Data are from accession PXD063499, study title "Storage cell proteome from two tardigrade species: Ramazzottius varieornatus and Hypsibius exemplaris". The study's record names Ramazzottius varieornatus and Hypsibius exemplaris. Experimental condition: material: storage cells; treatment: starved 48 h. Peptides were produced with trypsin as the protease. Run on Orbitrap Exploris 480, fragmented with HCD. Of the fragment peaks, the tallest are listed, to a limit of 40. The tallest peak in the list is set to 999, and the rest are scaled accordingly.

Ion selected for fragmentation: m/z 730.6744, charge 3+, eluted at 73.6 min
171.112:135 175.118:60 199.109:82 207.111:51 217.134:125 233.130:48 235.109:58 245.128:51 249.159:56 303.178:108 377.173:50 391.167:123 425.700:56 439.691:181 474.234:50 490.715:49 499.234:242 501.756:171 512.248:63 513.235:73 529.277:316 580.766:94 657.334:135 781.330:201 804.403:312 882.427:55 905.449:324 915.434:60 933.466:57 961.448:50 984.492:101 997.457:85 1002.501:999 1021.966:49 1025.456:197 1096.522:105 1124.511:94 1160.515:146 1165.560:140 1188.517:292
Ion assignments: 175.118 [y1 +R] | 303.178 [y2 +Q] | 529.277 [y4 +PE] | 657.334 [y5 +Q] | 804.403 [y6 +F] | 905.449 [y7 +T] | 1002.501 [y8 +P] | 501.756 [y8^2] | 1165.560 [y9 +Y] | 1021.966 [y16^2] | 235.109 [b2 +FS] | 781.330 [b6] | 391.167 [b6^2] | 439.691 [b7^2 +P] | 1025.456 [b8 +F] | 513.235 [b8^2] | 1188.517 [b9 +Y] | 512.248 [y4-NH3] | 984.492 [y8-H2O] | 961.448 [b8-CH4SO] | 1124.511 [b9-CH4SO] | 207.111 [a2] | 997.457 [a8] | 1160.515 [a9] | 171.112 [int(PT-CO)] | 199.109 [int(PT)] | 217.134 [int(PF-CO)] | 245.128 [int(PF)] | 474.234 [int(PTFQ)]
Proposed peptide: FSM[+15.9949]DRQPFYPTFQPEQR (prob. 0.99)
Mass error: +0.6 ppm
Share of listed intensity explained: 85%
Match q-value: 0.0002
Protein: Uncharacterized protein (RvY_01002-1, A0A1D1UES0)
Residues: 467-483
Organism: Ramazzottius varieornatus
Order not fixed by the main ion series: M3-Q6, P14-E15